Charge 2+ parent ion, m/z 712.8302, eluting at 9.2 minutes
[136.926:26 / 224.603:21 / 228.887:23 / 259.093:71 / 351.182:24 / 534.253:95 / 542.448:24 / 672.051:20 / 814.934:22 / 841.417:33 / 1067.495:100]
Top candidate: EEVPEAEVEHEK (fairly high)
Modifications: none; Monoisotopic mass: 1423.6467 Da; Share of listed intensity explained: 65%; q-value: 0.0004; Residues the ladder does not order: P4-E5, A6-K12
Annotation:
259.09 → b(2)
534.25 → y(9)(2+)
841.42 → y(7)
1067.50 → y(9)

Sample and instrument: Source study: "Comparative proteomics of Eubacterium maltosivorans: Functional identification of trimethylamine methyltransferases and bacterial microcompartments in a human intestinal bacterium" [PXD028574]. Species sampled: Eubacterium maltosivorans. Conditions of this sample: material: cells; medium: basal medium with 2.5 g/L peptone and 2.5 g/L yeast extract; time: late exponential phase. The proteins underwent trypsin digestion. The measurements used Orbitrap Exploris 480 as the mass spectrometer and HCD for fragmentation.